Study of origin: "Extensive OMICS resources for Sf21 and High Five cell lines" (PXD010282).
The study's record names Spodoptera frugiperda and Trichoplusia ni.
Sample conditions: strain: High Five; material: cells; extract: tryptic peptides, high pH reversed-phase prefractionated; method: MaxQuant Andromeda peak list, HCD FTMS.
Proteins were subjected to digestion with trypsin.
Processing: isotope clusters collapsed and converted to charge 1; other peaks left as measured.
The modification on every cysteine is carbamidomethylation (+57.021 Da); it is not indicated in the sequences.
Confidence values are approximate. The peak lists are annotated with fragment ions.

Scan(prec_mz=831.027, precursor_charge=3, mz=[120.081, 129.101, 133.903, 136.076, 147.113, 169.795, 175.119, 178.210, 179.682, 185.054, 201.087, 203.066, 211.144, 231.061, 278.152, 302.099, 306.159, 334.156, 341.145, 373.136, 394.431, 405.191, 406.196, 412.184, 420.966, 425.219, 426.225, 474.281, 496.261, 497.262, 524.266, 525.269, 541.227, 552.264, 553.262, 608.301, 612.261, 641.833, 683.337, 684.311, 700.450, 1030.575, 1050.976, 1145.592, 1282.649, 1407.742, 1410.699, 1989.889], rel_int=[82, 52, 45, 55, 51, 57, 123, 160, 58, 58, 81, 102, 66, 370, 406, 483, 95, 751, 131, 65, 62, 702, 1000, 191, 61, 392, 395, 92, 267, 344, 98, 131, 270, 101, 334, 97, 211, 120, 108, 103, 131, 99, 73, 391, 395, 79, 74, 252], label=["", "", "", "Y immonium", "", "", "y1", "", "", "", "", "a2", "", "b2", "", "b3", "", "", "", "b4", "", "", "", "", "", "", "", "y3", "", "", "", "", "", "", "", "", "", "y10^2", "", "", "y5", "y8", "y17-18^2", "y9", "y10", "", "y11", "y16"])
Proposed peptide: DDAAEYDDDAQHDTNDIILWR
Est. probability: 99%
Elemental formula: C105H151N29O42
Monoisotopic mass: 2490.0571 Da
Share of listed intensity explained: 29%
Bonds covered: 11 of 20
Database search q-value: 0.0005
Precursor neutral mass: 2490.059 Da
Order not shown by the fragments: Y6-A10, T14-D16, L19-W20